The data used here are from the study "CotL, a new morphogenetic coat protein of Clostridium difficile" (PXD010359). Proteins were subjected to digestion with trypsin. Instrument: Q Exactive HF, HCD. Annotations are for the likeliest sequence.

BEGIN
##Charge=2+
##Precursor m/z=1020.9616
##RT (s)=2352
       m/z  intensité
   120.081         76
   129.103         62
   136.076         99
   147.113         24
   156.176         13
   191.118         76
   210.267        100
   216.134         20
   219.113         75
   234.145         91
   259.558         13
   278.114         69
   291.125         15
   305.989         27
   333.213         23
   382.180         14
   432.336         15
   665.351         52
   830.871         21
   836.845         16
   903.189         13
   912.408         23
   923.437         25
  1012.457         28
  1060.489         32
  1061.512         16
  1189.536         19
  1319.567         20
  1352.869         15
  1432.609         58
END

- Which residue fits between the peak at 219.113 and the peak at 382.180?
  Observed 163.067, residue mass 163.063, matched to tyrosine (Y).

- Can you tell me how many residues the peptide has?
  Peptide length = 18 residues.

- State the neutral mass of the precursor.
  2039.909 Da. Working: subtract the proton mass 1.00728 from the m/z, then multiply by 2.

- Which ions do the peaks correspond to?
  y1 147.113
y2 234.145
y3 333.213
y7 665.351
y9 923.437
y10 1060.489
y11 1189.536
y13 1432.609
b2 219.113
b3 382.180
y1-H2O 129.103
y2-H2O 216.134
a2 191.118
precursor-NH3++ 1012.457
int. YN 278.114
immonium F 120.081
immonium Y 136.076

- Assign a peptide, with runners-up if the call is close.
  AFYNLNEEHEESGTSVSK [secure, 99%]

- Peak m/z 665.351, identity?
  Peak m/z 665.351 -> y7: the last 7 residues (SGTSVSK), charge 1+.

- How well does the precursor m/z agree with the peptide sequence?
  Against the calculated m/z of 1020.9609, the error is +0.7 ppm.

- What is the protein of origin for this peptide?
  Protein RecA (recA, Q18BJ4), residues 326 to 343.

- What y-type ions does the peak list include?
  y1, y2, y3, y7, y9, y10, y11 and y13.